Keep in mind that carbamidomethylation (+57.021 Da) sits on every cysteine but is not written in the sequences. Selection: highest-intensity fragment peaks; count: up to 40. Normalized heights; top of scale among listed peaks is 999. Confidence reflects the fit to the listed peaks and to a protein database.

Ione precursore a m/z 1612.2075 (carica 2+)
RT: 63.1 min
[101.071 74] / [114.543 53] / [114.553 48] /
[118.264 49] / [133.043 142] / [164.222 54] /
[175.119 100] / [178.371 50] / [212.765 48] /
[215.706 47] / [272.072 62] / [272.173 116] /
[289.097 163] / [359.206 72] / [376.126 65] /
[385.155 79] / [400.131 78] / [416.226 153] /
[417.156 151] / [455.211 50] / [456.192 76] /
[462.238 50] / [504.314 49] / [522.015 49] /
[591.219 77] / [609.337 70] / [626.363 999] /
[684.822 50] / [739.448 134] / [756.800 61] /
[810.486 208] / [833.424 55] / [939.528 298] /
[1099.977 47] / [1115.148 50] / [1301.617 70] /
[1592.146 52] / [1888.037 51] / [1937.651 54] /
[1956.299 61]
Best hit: GVSSCQQCLAVSPMCAWCSDEALPLGSPR (0.90)
PTMs: only the fixed ones
Backbone bonds with an ion: 9 of 28
Protein match: Integrin beta-3 (ITGB3, P05106)
Protein's organism: Homo sapiens
Peak identities: y1 = 175.119 | y2 = 272.173 | y3 = 359.206 | y4 = 416.226 | y6 = 626.363 | y7 = 739.448 | y8 = 810.486 | y9 = 939.528 | y12 = 1301.617 | y6-NH3 = 609.337 | int(CQ) = 289.097 | int(CQQ) = 417.156 | imm Q = 101.071 | imm C(cam) = 133.043

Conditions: Biological source: Homo sapiens. Conditions of this sample: clinical group: histologically normal; time: adult; material: platelets; extract: basic reversed-phase peptide fractionation; method: basic reversed-phase fractionation, LTQ Orbitrap Velos; fraction: 20. The peptides result from digestion with trypsin. Tandem mass spectra were obtained by HCD.